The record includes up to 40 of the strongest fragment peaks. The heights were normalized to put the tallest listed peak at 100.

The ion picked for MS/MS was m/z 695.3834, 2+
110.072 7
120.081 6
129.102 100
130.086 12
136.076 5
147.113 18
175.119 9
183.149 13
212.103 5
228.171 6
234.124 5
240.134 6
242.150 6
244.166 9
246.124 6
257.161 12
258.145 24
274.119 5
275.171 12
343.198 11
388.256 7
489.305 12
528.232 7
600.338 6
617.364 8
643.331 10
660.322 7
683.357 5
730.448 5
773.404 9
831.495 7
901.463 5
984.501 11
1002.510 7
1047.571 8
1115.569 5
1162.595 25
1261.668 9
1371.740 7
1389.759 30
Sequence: KVDSETIQTLQK, probability 99%
Modifications: none
Molecular formula: C59H104N16O22
Error: +0.8 ppm
Share of listed intensity explained: 77%
Cleavages seen: 10 of 11
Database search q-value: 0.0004
Measured neutral mass: 1388.752 Da
Order not fixed by the main ion series: S4-E5
Peaks accounted for:
- y_1-H2O, 129.10
- p, 1389.76
- y_10, 1162.60
- y_2-NH3, 258.15
- y_1, 147.11
- y_4, 489.31
- y_1-NH3, 130.09
- y_2-H2O, 257.16
- y_2, 275.17
- b_9-H2O, 984.50
- b_3, 343.20
- b_7, 773.40
- y_11, 1261.67
- y_9, 1047.57
- y_5, 617.36
- y_3, 388.26
- y_7, 831.50
- b_6, 660.32
- b_9, 1002.51
- internal-IQ, 242.15
- b_2, 228.17
- y_5-NH3, 600.34
- b_8, 901.46
- y_6, 730.45

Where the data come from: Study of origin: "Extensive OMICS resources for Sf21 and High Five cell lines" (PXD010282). Organisms in this study: Spodoptera frugiperda and Trichoplusia ni. Sample details: strain: Sf21; material: cells; extract: tryptic peptides, high pH reversed-phase prefractionated; method: MaxQuant Andromeda peak list, HCD FTMS. The digesting enzyme was trypsin. Fragment m/z values are singly charged equivalents where a charge could be assigned, and as recorded otherwise.